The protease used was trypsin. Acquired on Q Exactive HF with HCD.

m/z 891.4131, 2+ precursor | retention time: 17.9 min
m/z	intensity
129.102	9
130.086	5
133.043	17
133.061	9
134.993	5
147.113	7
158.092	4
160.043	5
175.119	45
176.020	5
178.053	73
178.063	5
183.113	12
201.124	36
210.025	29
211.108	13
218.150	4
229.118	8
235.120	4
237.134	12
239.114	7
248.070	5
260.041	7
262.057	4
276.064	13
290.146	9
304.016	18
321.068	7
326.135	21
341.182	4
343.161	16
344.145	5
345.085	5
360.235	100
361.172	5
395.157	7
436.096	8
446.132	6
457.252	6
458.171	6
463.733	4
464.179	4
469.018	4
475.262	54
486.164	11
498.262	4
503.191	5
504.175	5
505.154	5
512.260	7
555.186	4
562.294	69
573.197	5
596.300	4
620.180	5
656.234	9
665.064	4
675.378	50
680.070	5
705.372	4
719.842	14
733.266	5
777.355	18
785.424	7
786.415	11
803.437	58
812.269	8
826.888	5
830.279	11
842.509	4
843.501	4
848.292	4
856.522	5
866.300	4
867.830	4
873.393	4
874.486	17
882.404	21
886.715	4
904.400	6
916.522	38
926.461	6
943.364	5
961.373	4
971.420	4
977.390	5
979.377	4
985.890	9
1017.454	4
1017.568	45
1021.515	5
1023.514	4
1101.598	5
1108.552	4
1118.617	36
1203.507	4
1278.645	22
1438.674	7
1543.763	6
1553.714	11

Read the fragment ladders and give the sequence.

A precursor at m/z 891.4131 with charge 2+ means a neutral mass of 1780.812 Da.

y series, read from the C-terminus, starting from water plus a proton (19.018):
y1 175.119: +156.101 = R
y3 360.235: +185.116 = a gap that may be G + K (this step gives no order)
y4 475.262: +115.027 = a mass that would fit D
y5 562.294: +87.032 = S
y6 675.378: +113.084 = L/I
y7 803.437: +128.059 = Q
y8 916.522: +113.085 = L/I
y9 1017.568: +101.046 = T
y10 1118.617: +101.049 = T
y11 1278.645: +160.028 = C(+57.02)
y12 1438.674: +160.029 = C(+57.02)
y13 1553.714: +115.040 = D
Delta (MH+ - last y): 228.10 = a gap that may be D + L/I, or E + V, or M + P, or N + N (this step gives no order)

b-ion ladder, read starting at the N-terminus, from a single proton (1.007):
b2 229.118: +228.111 = a gap that may be D + L/I, or E + V, or M + P (this step gives no order)
b3 344.145: +115.027 = D
b4 504.175: +160.030 = C(+57.02)
b ion 866.300: +362.125 = a stretch that the mass alone does not identify
b ion 979.377: +113.077 = L/I

These steps get as far as (228.111 Da)DC(cam)C(cam)TTLQLS(115.027 Da)(185.116 Da)R, leaving the gaps open. Read L as L or I.

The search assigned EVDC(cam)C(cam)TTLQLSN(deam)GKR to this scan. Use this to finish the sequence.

228.111 = EV (calculated 228.111)
115.027 = N(deam) (calculated 115.027)
185.116 = GK (calculated 185.116)
Calculated mass 1780.808 Da; observed 1780.812 Da.

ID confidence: 99%
Labelled peaks: 133.04: Imm-C(cam), 158.09: y1-NH3, 175.12: y1, 201.12: a2, 211.11: b2-H2O, 229.12: b2, 248.07: int. DC(cam)-CO, 276.06: int. DC(cam), 321.07: int. C(cam)C(cam), 326.14: b3-H2O, 344.15: b3, 360.24: y3, 436.10: int. DC(cam)C(cam), 457.25: y4-H2O, 475.26: y4, 486.16: b4-H2O, 504.18: b4, 562.29: y5, 675.38: y6, 719.84: y12^2, 777.36: y13^2, 785.42: y7-H2O, 786.42: y7-NH3, 803.44: y7, 826.89: y14^2, 848.29: b7-H2O, 866.30: b7, 882.40: precursor-H2O^2, 916.52: y8, 961.37: b8-H2O, 979.38: b8, 1017.57: y9, 1101.60: y10-NH3, 1118.62: y10, 1203.51: b10-NH3, 1278.65: y11, 1438.67: y12, 1553.71: y13